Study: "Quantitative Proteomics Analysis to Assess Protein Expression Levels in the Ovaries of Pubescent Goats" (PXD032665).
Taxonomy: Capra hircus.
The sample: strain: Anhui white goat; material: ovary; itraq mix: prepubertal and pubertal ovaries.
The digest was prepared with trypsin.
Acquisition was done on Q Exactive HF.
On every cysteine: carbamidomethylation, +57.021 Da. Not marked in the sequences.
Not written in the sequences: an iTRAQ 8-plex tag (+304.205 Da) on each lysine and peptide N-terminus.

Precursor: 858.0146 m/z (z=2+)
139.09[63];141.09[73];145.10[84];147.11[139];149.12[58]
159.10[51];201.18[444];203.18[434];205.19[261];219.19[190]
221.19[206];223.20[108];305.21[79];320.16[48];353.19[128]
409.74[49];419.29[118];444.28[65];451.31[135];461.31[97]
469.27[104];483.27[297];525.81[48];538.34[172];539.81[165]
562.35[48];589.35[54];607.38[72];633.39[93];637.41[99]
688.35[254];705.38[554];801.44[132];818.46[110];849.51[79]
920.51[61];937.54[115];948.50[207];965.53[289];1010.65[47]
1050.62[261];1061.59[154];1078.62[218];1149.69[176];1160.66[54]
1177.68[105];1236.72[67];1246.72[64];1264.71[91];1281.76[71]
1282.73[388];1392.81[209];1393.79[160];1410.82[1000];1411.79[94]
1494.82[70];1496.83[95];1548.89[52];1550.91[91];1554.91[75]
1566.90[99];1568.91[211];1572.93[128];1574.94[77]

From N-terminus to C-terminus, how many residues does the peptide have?
9 amino acid residues.

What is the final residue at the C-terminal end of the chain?
Lysine, written K.

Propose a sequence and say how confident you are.
REDLFIVSK [0.99]

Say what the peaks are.
b4^2+ at 409.74, y1 at 451.31, b1 at 461.31, b5^2+ at 483.27, y2 at 538.34, b6^2+ at 539.81, a2 at 562.35, b7^2+ at 589.35, y3 at 637.41, b3-17 at 688.35, b3 at 705.38, b4-17 at 801.44, b4 at 818.46, parent-17^2+ at 849.51, a5 at 937.54, b5-17 at 948.50, b5 at 965.53, y6 at 1010.65, a6 at 1050.62, b6-17 at 1061.59, b6 at 1078.62, a7 at 1149.69, b7-17 at 1160.66, b7 at 1177.68, y8-18 at 1236.72, b8-18 at 1246.72, b8 at 1264.71